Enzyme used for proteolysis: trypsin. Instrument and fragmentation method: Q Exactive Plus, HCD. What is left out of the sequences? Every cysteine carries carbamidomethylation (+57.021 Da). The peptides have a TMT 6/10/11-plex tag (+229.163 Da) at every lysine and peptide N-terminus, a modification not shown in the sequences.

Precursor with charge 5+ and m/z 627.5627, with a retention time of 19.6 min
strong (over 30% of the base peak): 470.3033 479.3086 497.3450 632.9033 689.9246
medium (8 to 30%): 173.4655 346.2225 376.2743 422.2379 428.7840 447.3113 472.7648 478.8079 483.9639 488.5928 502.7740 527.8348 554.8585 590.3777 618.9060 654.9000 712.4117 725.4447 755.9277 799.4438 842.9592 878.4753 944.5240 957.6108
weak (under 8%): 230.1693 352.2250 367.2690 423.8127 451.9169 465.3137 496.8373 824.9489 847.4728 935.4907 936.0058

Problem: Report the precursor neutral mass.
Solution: 3132.777 Da, calculated as (m/z − 1.00728) × 5.

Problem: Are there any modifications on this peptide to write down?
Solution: No modification to report.

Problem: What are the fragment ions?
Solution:
230.17 → tag ion
367.27 → y2^2
376.27 → y1
422.24 → internal-PPIN
423.81 → y3^2
428.78 → b4^2
470.30 → b5-18^2
479.31 → b5^2
497.35 → y4^2
527.83 → b6^2
554.86 → y5^2
590.38 → y6^2
632.90 → b8^2
654.90 → y7^2
689.92 → b9^2
712.41 → y8^2
725.44 → b10^2
755.93 → y9^2
799.44 → y10^2
842.96 → y11^2
847.47 → b13-17^2
878.48 → y12^2
935.49 → y13^2
957.61 → b5

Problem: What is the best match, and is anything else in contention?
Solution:
1. KTPATPPINASSSDEADFIKK (confident, 99%)

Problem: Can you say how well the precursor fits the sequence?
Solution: Expected m/z 627.5641; deviation -2.3 ppm.

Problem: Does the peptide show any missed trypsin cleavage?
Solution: 2, located after K1 and K20.